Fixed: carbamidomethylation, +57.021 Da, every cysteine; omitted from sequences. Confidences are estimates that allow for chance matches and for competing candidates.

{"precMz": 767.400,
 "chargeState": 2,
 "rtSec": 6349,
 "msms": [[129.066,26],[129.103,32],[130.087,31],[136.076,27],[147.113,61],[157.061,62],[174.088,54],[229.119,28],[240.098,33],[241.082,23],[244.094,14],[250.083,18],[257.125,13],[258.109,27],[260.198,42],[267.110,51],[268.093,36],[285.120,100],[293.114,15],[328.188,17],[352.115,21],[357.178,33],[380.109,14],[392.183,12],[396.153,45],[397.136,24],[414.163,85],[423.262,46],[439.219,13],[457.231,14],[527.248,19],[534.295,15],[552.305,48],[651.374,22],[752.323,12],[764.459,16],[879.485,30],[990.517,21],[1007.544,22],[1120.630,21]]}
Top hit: (+27.99)-QQELQDLVEYLK
Confidence: strong
Bonds covered: 11 of 11; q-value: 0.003; Measured neutral mass: 1532.785 Da; Residues the ladder does not order: none
Explained peaks:
285.120 → b2
414.163 → b3
157.061 → b1
147.113 → y1
267.110 → b2-H2O
552.305 → y4
423.262 → y3
396.153 → b3-H2O
260.198 → y2
268.093 → b2-NH3
240.098 → internal QE-H2O
357.178 → internal LQD
129.103 → y1-H2O
130.087 → y1-NH3
879.485 → y7
229.119 → internal DL
258.109 → internal QE
136.076 → imm. Y
129.066 → a1
397.136 → b3-NH3
651.374 → y5
1007.544 → y8
1120.630 → y9
990.517 → y8-NH3
527.248 → b4
328.188 → internal DLV
764.459 → y6
293.114 → internal EY
534.295 → y4-H2O
244.094 → internal QD
457.231 → internal DLVE
257.125 → a2
752.323 → b6-H2O
392.183 → internal VEY

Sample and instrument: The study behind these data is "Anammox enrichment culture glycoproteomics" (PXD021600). Species in the dataset: Candidatus Kuenenia stuttgartensis and Candidatus Brocadia sapporoensis. The digesting enzyme was trypsin. Spectra were recorded on Q Exactive using HCD fragmentation.